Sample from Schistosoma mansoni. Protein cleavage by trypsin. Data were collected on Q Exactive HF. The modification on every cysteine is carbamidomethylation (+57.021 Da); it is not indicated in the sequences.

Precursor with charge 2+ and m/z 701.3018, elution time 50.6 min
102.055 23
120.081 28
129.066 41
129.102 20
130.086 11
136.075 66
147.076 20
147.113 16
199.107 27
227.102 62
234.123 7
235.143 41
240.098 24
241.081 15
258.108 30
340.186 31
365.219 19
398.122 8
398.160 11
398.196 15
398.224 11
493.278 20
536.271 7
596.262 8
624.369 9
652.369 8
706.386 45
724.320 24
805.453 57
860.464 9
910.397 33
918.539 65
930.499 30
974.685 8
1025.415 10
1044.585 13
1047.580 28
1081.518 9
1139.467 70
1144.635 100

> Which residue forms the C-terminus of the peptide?
It is arginine (R).

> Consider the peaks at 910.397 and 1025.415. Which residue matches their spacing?
The two peaks differ by 115.018; this matches aspartate (D), residue mass 115.027.

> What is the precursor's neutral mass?
Neutral mass: 1400.589 Da; formula: (m/z − 1.00728) × 2.

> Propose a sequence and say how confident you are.
* YVNDWQNCFR (0.99)

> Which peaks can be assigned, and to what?
immonium F	120.081
immonium Y	136.075
a2	235.143
y4	596.262
y5	724.320
y6	910.397
y7	1025.415
y8	1139.467
Probable co-eluting peptide: EQPEIVNVQFAK, charge 2, m/z 701.37; its peaks: y1 147.113, b2 258.108, y3 365.219, y4 493.278, y6 706.386, y7 805.453, y8 918.539, y9 1047.580, y10 1144.635